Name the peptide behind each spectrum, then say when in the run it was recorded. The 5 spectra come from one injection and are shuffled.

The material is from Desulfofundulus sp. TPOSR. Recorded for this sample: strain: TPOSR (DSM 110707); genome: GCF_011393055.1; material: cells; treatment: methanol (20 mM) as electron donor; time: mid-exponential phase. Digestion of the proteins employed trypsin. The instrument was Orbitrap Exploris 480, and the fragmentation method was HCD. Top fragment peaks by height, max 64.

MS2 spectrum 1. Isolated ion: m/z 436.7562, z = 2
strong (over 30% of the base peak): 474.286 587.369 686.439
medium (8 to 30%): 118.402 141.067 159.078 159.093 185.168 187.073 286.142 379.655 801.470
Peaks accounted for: 474.286 (y3), 587.369 (y4), 686.439 (y5), 801.470 (y6), 187.073 (b2), 286.142 (b3), 159.078 (a2), 159.093 (Imm-W)
Putative peptide: ADVIWRL (confidence 99%)
Recorded at 34.2 min

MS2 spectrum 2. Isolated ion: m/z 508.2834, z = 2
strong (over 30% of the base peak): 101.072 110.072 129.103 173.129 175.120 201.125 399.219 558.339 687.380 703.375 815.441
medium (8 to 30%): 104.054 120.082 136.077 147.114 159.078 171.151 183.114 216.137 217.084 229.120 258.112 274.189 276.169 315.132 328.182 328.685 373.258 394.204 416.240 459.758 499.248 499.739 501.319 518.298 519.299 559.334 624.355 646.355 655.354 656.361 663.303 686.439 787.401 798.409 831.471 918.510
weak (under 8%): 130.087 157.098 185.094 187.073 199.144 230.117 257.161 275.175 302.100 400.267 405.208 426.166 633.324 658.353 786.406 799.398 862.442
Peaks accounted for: 175.120 (y1), 274.189 (y2), 373.258 (y3), 501.319 (y4), 558.339 (y5), 687.380 (y6), 815.441 (y7), 201.125 (b2), 257.161 (y2-NH3), 798.409 (y7-NH3), 399.219 (y7-H2O++), 183.114 (b2-H2O), 173.129 (a2), 315.132 (int. QEG), 101.072 (Imm-Q)
Putative peptide: SLQEGQVVR (confidence 99%)
Recorded at 12.2 min

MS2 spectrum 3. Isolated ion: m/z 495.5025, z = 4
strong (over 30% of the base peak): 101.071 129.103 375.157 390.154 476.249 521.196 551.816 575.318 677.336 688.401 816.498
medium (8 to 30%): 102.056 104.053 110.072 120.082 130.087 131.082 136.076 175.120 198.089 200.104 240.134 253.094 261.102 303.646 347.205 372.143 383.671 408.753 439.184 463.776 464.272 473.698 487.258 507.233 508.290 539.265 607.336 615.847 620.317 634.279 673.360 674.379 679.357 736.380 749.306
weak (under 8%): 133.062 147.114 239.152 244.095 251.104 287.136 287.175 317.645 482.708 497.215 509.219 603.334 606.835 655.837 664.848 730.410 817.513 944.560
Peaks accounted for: 175.120 (y1), 347.205 (y3), 476.249 (y4), 575.318 (y5), 688.401 (y6), 816.498 (y7), 408.753 (y7++), 944.560 (y8), 551.816 (y10++), 615.847 (y11++), 673.360 (y12++), 253.094 (b2), 390.154 (b3), 521.196 (b4), 261.102 (b4++), 634.279 (b5), 317.645 (b5++), 749.306 (b6), 375.157 (b6++), 439.184 (b7++), 482.708 (b8++), 463.776 (y8-H2O++), 464.272 (y8-NH3++), 606.835 (y11-H2O++), 607.336 (y11-NH3++), 664.848 (y12-NH3++), 372.143 (b3-H2O), 473.698 (b8-H2O++), 509.219 (b9-H2O++), 200.104 (int. AQ), 244.095 (int. DQ), 287.136 (int. QSA), 101.071 (Imm-Q), 102.056 (Imm-E), 104.053 (Imm-M), 110.072 (Imm-H)
Putative peptide: DHHMLDQSAQKIVETAR (confidence 99%)
Recorded at 19.3 min

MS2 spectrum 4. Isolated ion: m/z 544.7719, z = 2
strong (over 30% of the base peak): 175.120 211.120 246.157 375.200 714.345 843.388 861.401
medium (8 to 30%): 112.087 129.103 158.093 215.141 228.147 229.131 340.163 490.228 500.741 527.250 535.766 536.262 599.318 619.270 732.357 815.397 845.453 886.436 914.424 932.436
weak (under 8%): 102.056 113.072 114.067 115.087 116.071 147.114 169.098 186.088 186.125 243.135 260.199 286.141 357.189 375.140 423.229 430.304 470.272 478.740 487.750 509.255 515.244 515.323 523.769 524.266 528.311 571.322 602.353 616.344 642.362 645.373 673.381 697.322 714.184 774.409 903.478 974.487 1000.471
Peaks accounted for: 175.120 (y1), 246.157 (y2), 375.200 (y3), 490.228 (y4), 619.270 (y5), 732.357 (y6), 861.401 (y7), 509.255 (y8++), 228.147 (b2), 357.189 (b3), 470.272 (b4), 599.318 (b5), 714.345 (b6), 843.388 (b7), 914.424 (b8), 158.093 (y1-NH3), 229.131 (y2-NH3), 1000.471 (y8-NH3), 500.741 (y8-NH3++), 211.120 (b2-NH3), 340.163 (b3-NH3), 697.322 (b6-NH3), 571.322 (a5), 815.397 (a7), 886.436 (a8), 535.766 (parent-H2O++), 536.262 (parent-NH3++), 215.141 (int. EL-CO), 243.135 (int. EL), 102.056 (Imm-E), 112.087 (Imm-R-NH3)
Putative peptide: ARELEDEAR (confidence 99%)
Recorded at 8.9 min

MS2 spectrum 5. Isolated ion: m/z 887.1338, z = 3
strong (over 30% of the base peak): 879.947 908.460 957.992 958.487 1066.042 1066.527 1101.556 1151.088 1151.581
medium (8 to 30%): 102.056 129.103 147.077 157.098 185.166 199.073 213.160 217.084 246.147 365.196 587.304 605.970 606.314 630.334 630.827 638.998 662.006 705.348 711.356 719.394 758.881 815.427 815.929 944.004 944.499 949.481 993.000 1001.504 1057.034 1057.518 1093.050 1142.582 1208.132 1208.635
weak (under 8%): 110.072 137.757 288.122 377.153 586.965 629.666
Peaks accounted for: 147.077 (y2), 246.147 (y3), 365.196 (b3), 630.334 (b11++), 758.881 (b13++), 815.427 (b14++), 879.947 (b15++), 908.460 (b16++), 957.992 (b17++), 1001.504 (b18++), 1066.042 (b19++), 1101.556 (b20++), 1151.088 (b21++), 1208.132 (y23-NH3++), 1142.582 (b10-H2O), 949.481 (b17-NH3++), 993.000 (b18-NH3++), 1057.034 (b19-H2O++), 1057.518 (b19-NH3++), 1093.050 (b20-NH3++), 129.103 (int. GV-CO), 157.098 (int. GV), 185.166 (int. IV-CO), 199.073 (int. SE-H2O), 213.160 (int. IV), 217.084 (int. SE), 288.122 (int. SEA), 102.056 (Imm-E), 110.072 (Imm-H), 815.929 (b14++ M+1), 958.487 (b17++ M+1), 1151.581 (b21++ M+1), 1208.635 (y23-NH3++ M+1)
Putative peptide: LNHPDDARQIVEQLEGVSEAVIVGA (confidence 99%)
Recorded at 49.4 min